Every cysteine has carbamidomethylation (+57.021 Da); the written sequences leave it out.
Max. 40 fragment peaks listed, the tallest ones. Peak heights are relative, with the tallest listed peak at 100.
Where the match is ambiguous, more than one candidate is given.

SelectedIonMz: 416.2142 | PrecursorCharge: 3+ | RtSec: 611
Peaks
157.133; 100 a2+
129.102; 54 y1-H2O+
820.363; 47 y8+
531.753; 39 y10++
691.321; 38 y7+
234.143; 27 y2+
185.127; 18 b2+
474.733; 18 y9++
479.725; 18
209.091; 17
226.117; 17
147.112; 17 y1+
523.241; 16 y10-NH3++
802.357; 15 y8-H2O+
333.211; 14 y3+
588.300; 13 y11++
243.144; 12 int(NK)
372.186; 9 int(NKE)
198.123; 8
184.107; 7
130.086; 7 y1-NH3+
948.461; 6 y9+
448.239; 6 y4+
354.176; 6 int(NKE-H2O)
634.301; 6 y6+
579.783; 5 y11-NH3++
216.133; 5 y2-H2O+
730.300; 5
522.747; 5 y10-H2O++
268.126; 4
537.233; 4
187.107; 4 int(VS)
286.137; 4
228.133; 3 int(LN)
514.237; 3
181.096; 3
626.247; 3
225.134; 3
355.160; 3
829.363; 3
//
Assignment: ALNKEGGEDVSK
Match confidence: 99%
Chemical formula: C51H87N15O21; Calculated monoisotopic mass: 1245.6201 Da; Explained intensity: 83%; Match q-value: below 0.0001; Protein: Probable elongation factor 1-beta/1-delta 2 (eef-1B.2, Q9U2H9); Location: 70-81; Taxon: Caenorhabditis elegans; Precursor neutral mass: 1245.621 Da; Residues the ladder does not order: G7-E8

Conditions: Biological source: Caenorhabditis elegans. Recorded for this sample: material: embryos; treatment: heat stress (26 °C); extract: GFP-Trap immunoprecipitation. The protease here was trypsin. The peptide ions were fragmented by HCD; the mass spectrometer was Orbitrap Exploris 480.